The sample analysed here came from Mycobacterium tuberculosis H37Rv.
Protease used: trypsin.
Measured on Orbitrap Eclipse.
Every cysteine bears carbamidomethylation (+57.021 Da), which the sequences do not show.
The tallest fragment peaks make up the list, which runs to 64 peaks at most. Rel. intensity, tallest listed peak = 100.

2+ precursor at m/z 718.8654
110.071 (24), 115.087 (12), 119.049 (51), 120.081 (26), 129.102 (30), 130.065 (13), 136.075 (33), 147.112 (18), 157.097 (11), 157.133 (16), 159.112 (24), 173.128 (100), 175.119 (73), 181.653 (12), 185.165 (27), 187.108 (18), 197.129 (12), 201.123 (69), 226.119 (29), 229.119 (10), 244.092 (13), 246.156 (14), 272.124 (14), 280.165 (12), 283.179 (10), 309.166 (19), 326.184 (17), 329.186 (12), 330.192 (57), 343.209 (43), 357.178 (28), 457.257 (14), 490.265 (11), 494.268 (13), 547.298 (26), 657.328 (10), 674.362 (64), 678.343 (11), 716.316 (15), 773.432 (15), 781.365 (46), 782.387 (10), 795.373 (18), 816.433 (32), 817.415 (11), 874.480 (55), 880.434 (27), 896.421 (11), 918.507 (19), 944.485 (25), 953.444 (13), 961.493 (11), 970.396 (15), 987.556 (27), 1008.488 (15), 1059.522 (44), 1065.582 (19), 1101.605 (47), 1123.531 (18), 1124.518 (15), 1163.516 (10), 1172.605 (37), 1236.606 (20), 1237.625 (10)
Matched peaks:
175.119,y1 +R
246.156,y2 +A
343.209,y3 +P
547.298,y5 +GF
781.365,y7 +SM(ox)
880.434,y8 +V
1008.488,y9 +Q
1236.606,y11 +LD
201.123,b2 +TV
326.184,y3-NH3
816.433,y8-CH4SO
1059.522,y10-CH4SO
1172.605,y11-CH4SO
173.128,a2
357.178,int. LDQ
120.081,immonium F
Candidate: TVLDQVSM(ox)GFPAR, probability 0.99
PTMs: oxidation on M8 | Elemental formula: C62H101N17O20S | Explained intensity: 39% | Bond coverage: 8 of 12 | Protein: Phosphate import ATP-binding protein PstB 2 (pstB2, P9WQK9) | Order taken from the database: T1-V2, L3-D4, S7-M8, G9-F10
Apparently also in the isolation window: AAGHNITVPFTPGR, 2+, precursor 719.38. Ions: y6 674.362, y7 773.432, y8 874.480, y9 987.556, y10 1101.605